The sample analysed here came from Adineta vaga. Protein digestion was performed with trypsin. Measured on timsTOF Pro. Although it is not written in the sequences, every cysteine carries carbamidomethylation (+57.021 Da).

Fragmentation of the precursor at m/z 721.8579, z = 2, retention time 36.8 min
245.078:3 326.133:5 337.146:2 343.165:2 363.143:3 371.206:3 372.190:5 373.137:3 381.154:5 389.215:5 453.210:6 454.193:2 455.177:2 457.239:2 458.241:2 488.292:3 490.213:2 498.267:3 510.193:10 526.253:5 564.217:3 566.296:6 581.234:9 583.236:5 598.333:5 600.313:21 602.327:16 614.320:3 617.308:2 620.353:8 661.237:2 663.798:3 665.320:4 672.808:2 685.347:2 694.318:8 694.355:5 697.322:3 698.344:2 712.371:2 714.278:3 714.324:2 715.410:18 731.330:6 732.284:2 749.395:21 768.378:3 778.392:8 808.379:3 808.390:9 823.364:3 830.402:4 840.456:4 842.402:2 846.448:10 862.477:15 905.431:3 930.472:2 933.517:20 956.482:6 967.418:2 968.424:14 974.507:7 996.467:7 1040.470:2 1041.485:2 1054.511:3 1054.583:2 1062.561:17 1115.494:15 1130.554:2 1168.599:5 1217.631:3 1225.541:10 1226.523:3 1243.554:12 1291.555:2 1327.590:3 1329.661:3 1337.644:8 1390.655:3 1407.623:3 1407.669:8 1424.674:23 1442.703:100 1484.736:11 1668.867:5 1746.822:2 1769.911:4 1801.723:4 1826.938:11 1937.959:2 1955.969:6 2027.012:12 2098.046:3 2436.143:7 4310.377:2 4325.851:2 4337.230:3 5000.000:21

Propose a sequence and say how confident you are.
NEHEAIEFINAR
ID confidence: very strong, 99%

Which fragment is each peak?
620.353 (y5), 749.395 (y6), 862.477 (y7), 933.517 (y8), 1062.561 (y9), 600.313 (y10 2+), 381.154 (b3), 510.193 (b4), 581.234 (b5), 694.318 (b6), 823.364 (b7), 363.143 (b3-H2O), 1442.703 (parent)

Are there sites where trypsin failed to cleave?
None.

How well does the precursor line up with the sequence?
The error is +4.3 ppm relative to the theoretical m/z of 721.8548.

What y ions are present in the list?
y5, y6, y7, y8, y9 and y10.

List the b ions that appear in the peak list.
b3, b4, b5, b6 and b7.